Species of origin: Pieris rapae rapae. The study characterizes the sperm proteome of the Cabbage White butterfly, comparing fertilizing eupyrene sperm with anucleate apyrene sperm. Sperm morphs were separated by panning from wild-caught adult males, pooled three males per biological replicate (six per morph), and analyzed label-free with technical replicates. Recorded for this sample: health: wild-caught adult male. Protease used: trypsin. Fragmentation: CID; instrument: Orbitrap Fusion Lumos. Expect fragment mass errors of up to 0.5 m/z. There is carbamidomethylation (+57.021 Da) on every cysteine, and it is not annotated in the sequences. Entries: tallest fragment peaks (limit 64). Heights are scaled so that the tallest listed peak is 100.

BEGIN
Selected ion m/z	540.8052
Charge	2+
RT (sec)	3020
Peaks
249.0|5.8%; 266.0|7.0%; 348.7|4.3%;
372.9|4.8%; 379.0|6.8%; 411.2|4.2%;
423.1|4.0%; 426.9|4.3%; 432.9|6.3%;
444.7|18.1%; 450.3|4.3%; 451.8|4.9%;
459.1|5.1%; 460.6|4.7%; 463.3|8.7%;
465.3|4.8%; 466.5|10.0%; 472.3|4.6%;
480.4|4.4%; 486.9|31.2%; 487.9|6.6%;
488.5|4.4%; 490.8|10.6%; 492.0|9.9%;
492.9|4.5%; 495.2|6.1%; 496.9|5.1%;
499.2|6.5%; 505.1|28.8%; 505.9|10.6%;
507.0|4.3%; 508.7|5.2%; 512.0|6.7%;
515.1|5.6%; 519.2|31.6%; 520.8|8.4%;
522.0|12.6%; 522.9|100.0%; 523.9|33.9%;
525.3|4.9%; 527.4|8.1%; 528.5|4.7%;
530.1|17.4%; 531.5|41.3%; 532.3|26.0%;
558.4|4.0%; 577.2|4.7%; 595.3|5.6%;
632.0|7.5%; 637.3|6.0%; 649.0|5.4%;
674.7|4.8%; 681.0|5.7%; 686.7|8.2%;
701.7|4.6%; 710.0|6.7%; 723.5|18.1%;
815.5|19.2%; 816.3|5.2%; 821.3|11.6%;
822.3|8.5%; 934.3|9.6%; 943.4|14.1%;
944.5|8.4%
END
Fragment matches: y7 (815.5), y8 +Q (943.4), b2 +HQ (266.0), b5 +EEL (637.3), b7 +LA (821.3), b8 +L (934.3), y8-H2O²⁺ (463.3), b2-NH3 (249.0), p-H2O²⁺ (531.5), y7 isotope (816.3), y8 isotope (944.5)
Top candidate: HQEELLALK
Posterior probability: 99%
Other candidates: none found
Chemical formula: C48H81N13O15 | Mass error: -1.5 ppm | Backbone bonds with an ion: 5 of 8 | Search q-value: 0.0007